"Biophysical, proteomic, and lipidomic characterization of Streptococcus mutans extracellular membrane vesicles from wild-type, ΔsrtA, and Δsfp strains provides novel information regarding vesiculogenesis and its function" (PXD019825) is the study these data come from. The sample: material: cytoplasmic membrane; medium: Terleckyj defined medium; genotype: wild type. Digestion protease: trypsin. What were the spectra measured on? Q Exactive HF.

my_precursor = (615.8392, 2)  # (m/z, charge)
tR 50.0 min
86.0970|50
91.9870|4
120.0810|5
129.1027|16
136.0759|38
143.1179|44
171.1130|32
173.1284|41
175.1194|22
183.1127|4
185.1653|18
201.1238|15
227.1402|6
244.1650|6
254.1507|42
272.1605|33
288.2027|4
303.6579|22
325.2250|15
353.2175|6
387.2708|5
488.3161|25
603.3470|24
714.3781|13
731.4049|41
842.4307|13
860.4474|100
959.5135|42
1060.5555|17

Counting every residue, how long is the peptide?
11 residues in total.

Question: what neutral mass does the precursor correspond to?
It is 1229.664 Da, since (m/z − 1.00728) × 2 gives that value.

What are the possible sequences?
GLTVEQDTVLR, 99%

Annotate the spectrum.
mz,ion
86.0970,imm(L/I)
143.1179,a2
171.1130,b2
173.1284,int TV-CO
175.1194,y1
183.1127,int TV-H2O
201.1238,int TV
244.1650,a3
254.1507,b3-H2O
272.1605,b3
288.2027,y2
353.2175,b4-H2O
387.2708,y3
488.3161,y4
603.3470,y5
714.3781,y6-NH3
731.4049,y6
842.4307,y7-H2O
860.4474,y7
959.5135,y8
1060.5555,y9

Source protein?
Large ribosomal subunit protein uL10 (rplJ, Q8DUH2), residues 33 to 43.

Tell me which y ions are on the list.
y1, y2, y3, y4, y5, y6, y7, y8 and y9.